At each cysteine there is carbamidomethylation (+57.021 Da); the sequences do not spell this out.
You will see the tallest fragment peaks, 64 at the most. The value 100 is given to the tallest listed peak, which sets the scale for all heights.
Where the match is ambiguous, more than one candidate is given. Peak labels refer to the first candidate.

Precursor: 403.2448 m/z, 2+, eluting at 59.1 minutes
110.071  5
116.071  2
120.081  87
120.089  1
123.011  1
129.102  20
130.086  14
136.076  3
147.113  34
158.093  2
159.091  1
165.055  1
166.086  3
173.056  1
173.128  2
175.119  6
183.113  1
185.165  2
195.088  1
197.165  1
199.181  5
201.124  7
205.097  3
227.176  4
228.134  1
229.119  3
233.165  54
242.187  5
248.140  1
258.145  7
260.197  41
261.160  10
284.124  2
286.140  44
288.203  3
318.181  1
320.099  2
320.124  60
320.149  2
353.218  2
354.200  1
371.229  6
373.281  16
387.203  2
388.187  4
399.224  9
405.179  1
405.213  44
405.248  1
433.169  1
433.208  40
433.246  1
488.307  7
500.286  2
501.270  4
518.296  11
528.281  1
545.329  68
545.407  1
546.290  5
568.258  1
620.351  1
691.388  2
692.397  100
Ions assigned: y(1) +K 147.113, y(2) +I 260.197, y(3) +I 373.281, y(4) +D 488.307, y(5) +G 545.329, y(6) +F 692.397, b(2) +IF 261.160, b(3) +G 318.181, b(4) +D 433.208, b(5) +I 546.290, y(1)-H2O 129.102, y(1)-NH3 130.086, y(2)-H2O 242.187, b(5)-H2O 528.281, a(2) 233.165, a(4) 405.213, a(5) 518.296, internal GD 173.056, internal II-CO 199.181, internal DI-CO 201.124, internal FG 205.097, internal II 227.176, internal DI 229.119, internal GDI 286.140, internal FGD 320.124, internal GDII 399.224, imm(F) 120.081
Interpretation: IFGDIIK, very strong, 99%
Modifications: none | Chemical formula: C39H64N8O10 | Monoisotopic mass: 804.4745 Da | Intensity explained: 89% | Bond coverage: 6 of 6 | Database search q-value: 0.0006 | Precursor neutral mass: 804.475 Da | Stretches of unproven order: none

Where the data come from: Cleavage enzyme: trypsin. The instrument in this experiment was Orbitrap Exploris 480; ions were fragmented by HCD.